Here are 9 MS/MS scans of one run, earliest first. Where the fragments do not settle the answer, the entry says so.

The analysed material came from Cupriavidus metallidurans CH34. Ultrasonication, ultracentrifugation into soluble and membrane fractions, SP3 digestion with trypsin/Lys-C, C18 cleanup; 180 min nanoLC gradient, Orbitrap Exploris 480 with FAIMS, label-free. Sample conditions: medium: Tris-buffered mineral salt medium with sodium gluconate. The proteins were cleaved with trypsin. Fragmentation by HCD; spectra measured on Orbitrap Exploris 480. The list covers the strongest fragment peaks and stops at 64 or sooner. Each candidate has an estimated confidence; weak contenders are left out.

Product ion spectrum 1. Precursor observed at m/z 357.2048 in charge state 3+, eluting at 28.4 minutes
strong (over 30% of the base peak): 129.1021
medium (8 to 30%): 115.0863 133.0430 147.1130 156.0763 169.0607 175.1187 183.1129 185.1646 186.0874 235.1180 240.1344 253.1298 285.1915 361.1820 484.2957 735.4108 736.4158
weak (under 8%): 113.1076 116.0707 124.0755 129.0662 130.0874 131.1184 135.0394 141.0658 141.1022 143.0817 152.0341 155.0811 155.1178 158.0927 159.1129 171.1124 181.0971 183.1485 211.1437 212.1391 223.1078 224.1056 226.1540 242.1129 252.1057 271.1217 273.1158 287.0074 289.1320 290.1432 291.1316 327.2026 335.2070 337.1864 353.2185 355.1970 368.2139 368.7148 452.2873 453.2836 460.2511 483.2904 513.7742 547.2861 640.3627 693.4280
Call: [Glu->pyro-Glu]-EKIVASVADR
Conf.: fair
Other possibilities: n/a
Ion assignments: {"158.09": "y1-NH3", "175.12": "y1", "181.10": "y3²⁺", "212.14": "a2", "223.11": "b2-NH3", "240.13": "b2", "273.12": "y2-NH3", "290.14": "y2", "335.21": "b3-H2O", "353.22": "b3", "361.18": "y3", "452.29": "b4", "460.25": "y4", "547.29": "y5"}

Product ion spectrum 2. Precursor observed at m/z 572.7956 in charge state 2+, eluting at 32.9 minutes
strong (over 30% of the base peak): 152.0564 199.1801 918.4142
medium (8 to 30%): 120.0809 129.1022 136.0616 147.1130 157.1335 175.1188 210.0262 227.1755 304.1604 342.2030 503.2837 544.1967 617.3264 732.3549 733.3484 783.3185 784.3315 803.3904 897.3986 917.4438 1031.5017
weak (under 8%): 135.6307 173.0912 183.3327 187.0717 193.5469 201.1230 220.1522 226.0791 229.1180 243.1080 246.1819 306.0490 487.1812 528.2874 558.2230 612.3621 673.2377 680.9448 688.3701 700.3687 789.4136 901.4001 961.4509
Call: LLDAN[Deamidated]NQEVK
Conf.: good
Other possibilities: n/a
Ion assignments: {"129.10": "y1-H2O", "147.11": "y1", "187.07": "int. DA", "199.18": "a2", "201.12": "int. LD-CO", "227.18": "b2", "229.12": "int. LD", "243.11": "int. NQ", "246.18": "y2", "342.20": "b3", "487.18": "int. N[Deamidated]NQE", "503.28": "y4", "617.33": "y5", "732.35": "y6", "803.39": "y7", "918.41": "y8", "1031.50": "y9"}

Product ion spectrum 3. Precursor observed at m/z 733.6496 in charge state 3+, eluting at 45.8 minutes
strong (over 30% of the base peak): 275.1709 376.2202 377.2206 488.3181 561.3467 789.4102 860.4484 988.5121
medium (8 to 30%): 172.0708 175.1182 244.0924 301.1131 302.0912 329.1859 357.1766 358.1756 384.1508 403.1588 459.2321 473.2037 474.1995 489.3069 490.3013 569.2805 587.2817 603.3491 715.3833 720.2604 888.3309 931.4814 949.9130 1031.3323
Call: NGEN[Deamidated]GRGSDC[Carbamidomethyl]YGAAGEDVTLR
Conf.: good
Other possibilities: n/a
Ion assignments: {"172.07": "b2", "175.12": "y1", "301.11": "b3", "488.32": "y4", "603.35": "y5", "789.41": "y7", "860.45": "y8", "888.33": "b9", "931.48": "y9", "949.91": "y18²⁺", "988.51": "y10", "1031.33": "b10-NH3"}

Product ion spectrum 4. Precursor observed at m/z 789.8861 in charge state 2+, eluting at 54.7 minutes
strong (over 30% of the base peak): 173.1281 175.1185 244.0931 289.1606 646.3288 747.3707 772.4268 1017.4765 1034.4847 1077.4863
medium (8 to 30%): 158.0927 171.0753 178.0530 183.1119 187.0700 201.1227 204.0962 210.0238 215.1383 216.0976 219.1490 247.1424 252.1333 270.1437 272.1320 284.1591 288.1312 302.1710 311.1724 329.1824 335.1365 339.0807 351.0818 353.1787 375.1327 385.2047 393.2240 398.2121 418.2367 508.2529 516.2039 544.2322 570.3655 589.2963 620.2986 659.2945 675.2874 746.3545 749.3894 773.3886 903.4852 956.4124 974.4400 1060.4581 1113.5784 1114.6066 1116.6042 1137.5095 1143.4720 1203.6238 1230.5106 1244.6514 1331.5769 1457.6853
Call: NEMSVNIGISDKDR picked at isotope +1
Conf.: firm
Other possibilities: n/a
Ion assignments: {"158.09": "y1-NH3", "175.12": "y1", "216.10": "a2", "244.09": "b2", "272.13": "y2-H2O", "375.13": "b3", "418.24": "y3", "620.30": "y5", "675.29": "b6", "773.39": "y7-NH3", "903.49": "y8", "1116.60": "y10", "1203.62": "y11"}

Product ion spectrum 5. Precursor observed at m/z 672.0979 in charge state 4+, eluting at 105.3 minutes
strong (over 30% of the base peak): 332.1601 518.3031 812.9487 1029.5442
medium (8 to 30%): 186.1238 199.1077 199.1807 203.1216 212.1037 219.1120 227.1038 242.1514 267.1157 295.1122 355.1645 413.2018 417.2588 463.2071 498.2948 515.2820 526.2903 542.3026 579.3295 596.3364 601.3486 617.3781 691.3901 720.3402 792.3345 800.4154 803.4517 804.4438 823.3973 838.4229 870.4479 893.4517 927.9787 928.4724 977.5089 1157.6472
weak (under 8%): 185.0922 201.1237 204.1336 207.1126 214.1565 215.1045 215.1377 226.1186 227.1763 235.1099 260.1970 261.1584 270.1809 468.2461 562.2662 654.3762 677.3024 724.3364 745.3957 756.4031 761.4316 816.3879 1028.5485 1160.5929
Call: LGVPAYMVDDPEQLKPEWVTGK[Carbamidomethyl]R
Conf.: fair
Other possibilities: n/a
Ion assignments: {"199.11": "int. PE-CO", "201.12": "int. VT", "207.11": "int. AY-CO", "214.16": "int. QL-CO", "215.10": "int. VD", "227.10": "int. PE", "235.11": "int. AY", "242.15": "int. QL", "267.12": "int. YM-CO", "270.18": "b3", "295.11": "int. YM", "332.16": "int. PAY", "355.16": "int. PEQ", "417.26": "y3", "468.25": "int. PEQL", "515.28": "y8²⁺", "518.30": "y4", "542.30": "y13³⁺", "579.33": "y9²⁺", "617.38": "y5", "677.30": "int. PAYMVD", "691.39": "y11-NH3²⁺", "803.45": "y6", "804.44": "y13-NH3²⁺", "812.95": "y13²⁺", "870.45": "y14²⁺", "927.98": "y15²⁺", "928.47": "b9-H2O", "977.51": "y16²⁺", "1029.54": "y8", "1157.65": "y9"}

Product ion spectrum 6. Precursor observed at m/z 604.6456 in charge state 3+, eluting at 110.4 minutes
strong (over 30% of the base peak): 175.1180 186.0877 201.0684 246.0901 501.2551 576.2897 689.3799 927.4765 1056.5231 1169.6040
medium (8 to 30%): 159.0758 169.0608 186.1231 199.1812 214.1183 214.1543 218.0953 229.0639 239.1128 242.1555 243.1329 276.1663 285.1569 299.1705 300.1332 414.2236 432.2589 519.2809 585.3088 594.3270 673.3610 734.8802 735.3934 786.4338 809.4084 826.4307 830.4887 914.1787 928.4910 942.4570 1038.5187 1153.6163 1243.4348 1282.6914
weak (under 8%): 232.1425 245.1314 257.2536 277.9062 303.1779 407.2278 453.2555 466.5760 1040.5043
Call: MNVGQILETHLGW[Oxidation]AAR
Conf.: fair
Other possibilities: n/a
Ion assignments: {"175.12": "y1", "186.09": "int. GQ", "186.12": "int. NV-CO", "214.12": "int. NV", "218.10": "a2", "229.06": "b2-NH3", "239.11": "int. TH", "243.13": "int. LE", "246.09": "b2", "285.16": "int. VGQ", "299.17": "int. GQI", "501.26": "y4-H2O", "576.29": "y5", "585.31": "y10²⁺", "689.38": "y6", "809.41": "y7-NH3", "826.43": "y7", "927.48": "y8", "1038.52": "y9-H2O", "1056.52": "y9", "1169.60": "y10", "1282.69": "y11"}

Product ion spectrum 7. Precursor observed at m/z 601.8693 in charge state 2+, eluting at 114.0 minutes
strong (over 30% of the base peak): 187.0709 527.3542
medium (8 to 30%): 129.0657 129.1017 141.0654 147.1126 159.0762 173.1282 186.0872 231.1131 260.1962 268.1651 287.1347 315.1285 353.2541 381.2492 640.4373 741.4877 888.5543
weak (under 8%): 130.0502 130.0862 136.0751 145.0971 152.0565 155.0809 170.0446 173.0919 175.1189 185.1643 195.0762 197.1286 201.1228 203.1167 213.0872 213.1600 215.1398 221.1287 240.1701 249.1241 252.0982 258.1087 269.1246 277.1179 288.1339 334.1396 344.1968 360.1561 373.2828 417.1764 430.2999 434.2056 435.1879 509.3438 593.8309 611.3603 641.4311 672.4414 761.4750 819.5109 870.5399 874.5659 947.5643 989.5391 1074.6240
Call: TVQLSTLLSIK
Conf.: tentative
Other possibilities: n/a
Ion assignments: {"129.10": "y1-H2O", "130.09": "y1-NH3", "147.11": "y1", "173.13": "a2", "201.12": "b2", "260.20": "y2", "761.48": "y7", "874.57": "y8"}

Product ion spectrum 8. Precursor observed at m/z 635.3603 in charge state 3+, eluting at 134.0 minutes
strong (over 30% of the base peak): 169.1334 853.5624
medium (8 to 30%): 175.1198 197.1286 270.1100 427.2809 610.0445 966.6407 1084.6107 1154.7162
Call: DGPVAYFSTLPIK[Carbamidomethyl]AIVR
Conf.: speculative
Other possibilities: n/a
Ion assignments: {"169.13": "int. PV-CO", "175.12": "y1", "197.13": "int. PV", "270.11": "b3", "427.28": "y7²⁺", "853.56": "y7", "966.64": "y8", "1154.72": "y10"}

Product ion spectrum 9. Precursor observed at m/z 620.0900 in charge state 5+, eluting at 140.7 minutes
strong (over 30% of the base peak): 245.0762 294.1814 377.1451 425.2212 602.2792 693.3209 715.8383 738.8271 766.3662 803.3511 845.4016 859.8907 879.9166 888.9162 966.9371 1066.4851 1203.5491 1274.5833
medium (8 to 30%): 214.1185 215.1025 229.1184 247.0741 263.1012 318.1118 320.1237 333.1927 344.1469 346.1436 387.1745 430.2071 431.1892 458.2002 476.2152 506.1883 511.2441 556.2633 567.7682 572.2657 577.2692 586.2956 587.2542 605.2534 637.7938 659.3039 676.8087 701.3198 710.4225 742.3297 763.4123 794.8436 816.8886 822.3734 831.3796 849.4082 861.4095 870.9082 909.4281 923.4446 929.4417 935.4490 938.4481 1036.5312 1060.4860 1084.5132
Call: VATEN[Deamidated]GYLLAMDVLEGFEGNRDDHHHR
Conf.: good
Other possibilities: n/a
Ion assignments: {"572.27": "y9²⁺", "586.30": "y4", "701.32": "y5", "738.83": "y12²⁺", "794.84": "y13-NH3²⁺", "803.35": "y13²⁺", "831.38": "b8-H2O", "849.41": "b8", "859.89": "y14²⁺", "909.43": "y15²⁺", "966.94": "y16²⁺"}